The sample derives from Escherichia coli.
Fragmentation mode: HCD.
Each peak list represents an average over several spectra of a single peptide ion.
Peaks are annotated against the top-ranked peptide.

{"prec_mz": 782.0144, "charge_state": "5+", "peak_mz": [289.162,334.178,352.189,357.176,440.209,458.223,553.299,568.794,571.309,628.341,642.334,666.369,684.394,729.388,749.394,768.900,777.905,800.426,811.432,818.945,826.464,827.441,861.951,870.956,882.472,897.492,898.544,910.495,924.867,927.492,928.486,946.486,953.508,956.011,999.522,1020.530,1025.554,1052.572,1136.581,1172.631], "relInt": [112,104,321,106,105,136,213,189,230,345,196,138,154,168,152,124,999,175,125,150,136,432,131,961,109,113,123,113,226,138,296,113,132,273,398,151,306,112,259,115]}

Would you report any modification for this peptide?
No, there is none to report.

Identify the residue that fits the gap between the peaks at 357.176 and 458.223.
Subtraction gives 101.047, which matches the residue mass of threonine (T) (101.048).

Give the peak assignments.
{"289.162": "y(2)", "628.341": "y(5)", "729.388": "y(6)", "800.426": "y(7)", "928.486": "y(8)", "999.522": "y(9)", "1136.581": "y(10)", "568.794": "y(10)++", "642.334": "y(11)++", "749.394": "y(13)++", "777.905": "y(14)++", "827.441": "y(15)++", "870.956": "y(16)++", "927.492": "y(17)++", "956.011": "y(18)++", "1020.530": "y(19)++", "357.176": "b(4)", "458.223": "b(5)", "571.309": "b(6)", "684.394": "b(7)", "826.464": "b(9)", "818.945": "b(18)++", "768.900": "y(14)-H2O++", "861.951": "y(16)-H2O++", "553.299": "b(6)-H2O"}

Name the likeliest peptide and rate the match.
AGIDTIIAAGSKPGVIGDVMEGISVGTLFHAQATPLENR
Match probability: 99%